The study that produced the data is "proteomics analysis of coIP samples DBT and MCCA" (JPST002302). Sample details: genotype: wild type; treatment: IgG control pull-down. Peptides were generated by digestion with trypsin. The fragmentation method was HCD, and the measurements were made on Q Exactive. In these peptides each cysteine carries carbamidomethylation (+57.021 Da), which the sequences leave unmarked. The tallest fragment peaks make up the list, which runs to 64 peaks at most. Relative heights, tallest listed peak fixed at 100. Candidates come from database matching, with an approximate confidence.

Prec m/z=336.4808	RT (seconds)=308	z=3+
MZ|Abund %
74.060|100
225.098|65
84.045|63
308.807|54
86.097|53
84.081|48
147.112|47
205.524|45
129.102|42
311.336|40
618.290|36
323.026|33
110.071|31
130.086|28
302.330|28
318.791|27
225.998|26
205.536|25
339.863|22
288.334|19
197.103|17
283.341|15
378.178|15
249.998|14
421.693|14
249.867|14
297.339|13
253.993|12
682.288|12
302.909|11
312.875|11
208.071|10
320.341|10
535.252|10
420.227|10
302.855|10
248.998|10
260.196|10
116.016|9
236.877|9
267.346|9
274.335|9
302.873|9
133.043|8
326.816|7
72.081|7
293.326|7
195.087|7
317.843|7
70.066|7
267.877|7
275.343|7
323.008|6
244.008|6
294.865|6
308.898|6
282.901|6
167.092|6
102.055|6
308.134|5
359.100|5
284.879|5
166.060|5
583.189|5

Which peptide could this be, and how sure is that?
TSHM[Oxidation]DCIK
Certainty: high, 99%
Competing matches: none close

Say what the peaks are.
ion	m/z
y1	147.112
y1^2	74.060
y2	260.196
y3	420.227
y4	535.252
y5	682.288
y1-18	129.102
y1-17	130.086
y5-64	618.290
b3-18	308.134
immonium K-17	84.081
immonium L/I	86.097
immonium H	110.071
immonium C(cam)	133.043

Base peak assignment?
The ion at m/z 74.060 is y1^2, corresponding to the last residue (K), charge 2+.

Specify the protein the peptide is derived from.
Serotransferrin (TF, Q29443, Bos taurus), residues 61 to 68.

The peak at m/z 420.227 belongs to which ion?
What appears at m/z 420.227 is y3, namely the last 3 residues (CIK), charge 1+.

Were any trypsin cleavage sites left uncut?
No site was missed.